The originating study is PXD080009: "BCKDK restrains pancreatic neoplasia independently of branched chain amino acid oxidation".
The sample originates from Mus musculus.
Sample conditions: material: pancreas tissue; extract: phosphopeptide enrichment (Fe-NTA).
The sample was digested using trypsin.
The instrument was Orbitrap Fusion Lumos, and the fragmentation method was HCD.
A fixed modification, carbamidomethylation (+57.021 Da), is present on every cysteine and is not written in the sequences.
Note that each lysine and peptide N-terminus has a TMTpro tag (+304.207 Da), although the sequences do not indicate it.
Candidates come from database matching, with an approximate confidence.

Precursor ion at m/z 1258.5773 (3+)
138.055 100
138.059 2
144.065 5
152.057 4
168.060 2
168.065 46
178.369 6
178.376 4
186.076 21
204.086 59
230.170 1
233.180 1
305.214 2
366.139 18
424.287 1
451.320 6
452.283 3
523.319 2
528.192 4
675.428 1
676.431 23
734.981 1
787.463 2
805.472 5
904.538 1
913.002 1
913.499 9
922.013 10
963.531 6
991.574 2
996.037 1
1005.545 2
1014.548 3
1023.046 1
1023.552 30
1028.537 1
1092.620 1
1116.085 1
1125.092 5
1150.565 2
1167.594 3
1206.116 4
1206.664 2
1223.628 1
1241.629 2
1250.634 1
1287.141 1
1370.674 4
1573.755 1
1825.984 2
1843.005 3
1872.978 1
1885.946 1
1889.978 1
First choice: FANNTSVEPQK carrying about 1931 Da of N-glycan of unsettled composition
Certainty: probable
Observed mass: 3772.710 Da
Peak identities:
138.055 100 oxonium HexNAc fragment
138.059 2 ?
144.065 5 oxonium HexNAc fragment
152.057 4 ?
168.060 2 ?
168.065 46 oxonium HexNAc-2H2O
178.369 6 ?
178.376 4 ?
186.076 21 oxonium HexNAc-H2O
204.086 59 oxonium HexNAc
230.170 1 ?
233.180 1 ?
305.214 2 intact tag
366.139 18 oxonium HexHexNAc
424.287 1 a1
451.320 6 y1
452.283 3 b1
523.319 2 b2
528.192 4 oxonium Hex2HexNAc
675.428 1 ?
676.431 23 y3
734.981 1 ?
787.463 2 y4-H2O
805.472 5 y4
904.538 1 y5
913.002 1 ?
913.499 9 ?
922.013 10 Y0^2+
963.531 6 ?
991.574 2 y6
996.037 1 ?
1005.545 2 ?
1014.548 3 ?
1023.046 1 ?
1023.552 30 Y1^2+
1028.537 1 ?
1092.620 1 y7
1116.085 1 ?
1125.092 5 Y2^2+
1150.565 2 b8-NH3
1167.594 3 b8
1206.116 4 Y3^2+
1206.664 2 y8
1223.628 1 ?
1241.629 2 ?
1250.634 1 ?
1287.141 1 Y4^2+
1370.674 4 ?
1573.755 1 ?
1825.984 2 ?
1843.005 3 Y0
1872.978 1 ?
1885.946 1 ?
1889.978 1 ?